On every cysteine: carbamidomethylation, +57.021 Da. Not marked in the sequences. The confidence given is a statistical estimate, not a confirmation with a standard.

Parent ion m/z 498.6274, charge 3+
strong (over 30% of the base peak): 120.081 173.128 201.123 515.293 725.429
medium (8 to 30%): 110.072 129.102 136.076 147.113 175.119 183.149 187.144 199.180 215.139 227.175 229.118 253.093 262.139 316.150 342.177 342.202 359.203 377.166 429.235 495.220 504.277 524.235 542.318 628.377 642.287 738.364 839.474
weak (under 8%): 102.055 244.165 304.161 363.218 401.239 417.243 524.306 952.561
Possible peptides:
1. TVDIILNPLGVPSR: 99%
Molecular formula: C67H116N18O20
Calculated mass: 1492.8613 Da
Matched intensity: 66%
Measured neutral mass: 1492.860 Da
Assignments:
y1	175.119
y3	359.203
y5	515.293
y6	628.377
y7	725.429
y7^2+	363.218
y8	839.474
y9	952.561
b2	201.123
b3	316.150
b4	429.235
b5	542.318
y3-NH3	342.177
b5-H2O	524.306
a2	173.128
a4	401.239
II-CO internal	199.180
II internal	227.175
DI internal	229.118
DII internal	342.202

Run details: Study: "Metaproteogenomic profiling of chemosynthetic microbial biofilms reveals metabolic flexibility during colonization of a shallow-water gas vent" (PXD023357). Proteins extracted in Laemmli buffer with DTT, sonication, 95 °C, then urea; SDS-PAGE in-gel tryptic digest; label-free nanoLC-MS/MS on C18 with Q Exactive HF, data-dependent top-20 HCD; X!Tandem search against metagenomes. The sample: organism: microbial mat metagenome (Epsilon- and Gammaproteobacteria); material: filamentous microbial biofilm; setting: shallow-water marine gas vent, about 3 m depth; extract: total protein, Laemmli buffer and urea, in-gel trypsin digest; method: label-free nanoLC-MS/MS, C18, Q Exactive HF, data-dependent acquisition. Proteolysis: trypsin.